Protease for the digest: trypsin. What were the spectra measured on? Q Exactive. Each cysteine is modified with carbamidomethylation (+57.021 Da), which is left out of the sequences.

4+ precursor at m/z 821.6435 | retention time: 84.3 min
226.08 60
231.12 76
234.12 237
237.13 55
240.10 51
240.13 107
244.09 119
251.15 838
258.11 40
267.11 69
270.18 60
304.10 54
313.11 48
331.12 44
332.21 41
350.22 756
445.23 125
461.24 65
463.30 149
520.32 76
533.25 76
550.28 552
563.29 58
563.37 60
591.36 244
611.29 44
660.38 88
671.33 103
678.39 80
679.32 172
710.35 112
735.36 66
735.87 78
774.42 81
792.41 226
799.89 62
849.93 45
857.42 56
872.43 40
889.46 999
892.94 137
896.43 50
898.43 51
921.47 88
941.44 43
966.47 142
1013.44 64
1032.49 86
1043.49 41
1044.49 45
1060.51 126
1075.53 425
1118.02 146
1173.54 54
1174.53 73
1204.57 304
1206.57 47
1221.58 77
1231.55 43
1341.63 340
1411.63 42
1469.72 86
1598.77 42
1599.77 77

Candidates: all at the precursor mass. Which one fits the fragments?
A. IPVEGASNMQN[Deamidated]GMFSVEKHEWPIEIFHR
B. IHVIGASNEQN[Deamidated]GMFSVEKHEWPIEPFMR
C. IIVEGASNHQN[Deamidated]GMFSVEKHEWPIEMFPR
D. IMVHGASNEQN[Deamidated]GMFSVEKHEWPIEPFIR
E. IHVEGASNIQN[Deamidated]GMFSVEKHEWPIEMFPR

B.

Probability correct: 98%
Peak assignments: {"int. NE-H2O": 226.08, "int. HV": 237.13, "int. EQ-H2O": 240.10, "int. NE": 244.09, "b2": 251.15, "int. EQ": 258.11, "int. HE": 267.11, "int. VIG": 270.18, "int. N[Deamidated]GM": 304.10, "int. SNE-H2O": 313.11, "int. SNE": 331.12, "b3-H2O": 332.21, "b3": 350.22, "y7²⁺": 445.23, "b9²⁺": 461.24, "b4": 463.30, "b5": 520.32, "y4-NH3": 533.25, "y4": 550.28, "a6": 563.37, "b6": 591.36, "b12²⁺": 611.29, "b7-H2O": 660.38, "y10²⁺": 671.33, "b7": 678.39, "y5": 679.32, "y11²⁺": 735.36, "y11²⁺ isotope": 735.87, "b8-H2O": 774.42, "y6": 792.41, "y12²⁺": 799.89, "y7-NH3": 872.43, "y7": 889.46, "y14²⁺": 892.94, "b9": 921.47, "y15²⁺": 966.47, "b10-NH3": 1032.49, "y17²⁺": 1060.51, "y8": 1075.53, "y18²⁺": 1118.02, "y19-NH3²⁺": 1173.54, "y9": 1204.57, "b12": 1221.58, "y10": 1341.63, "y11": 1469.72, "y12": 1598.77, "y12 isotope": 1599.77}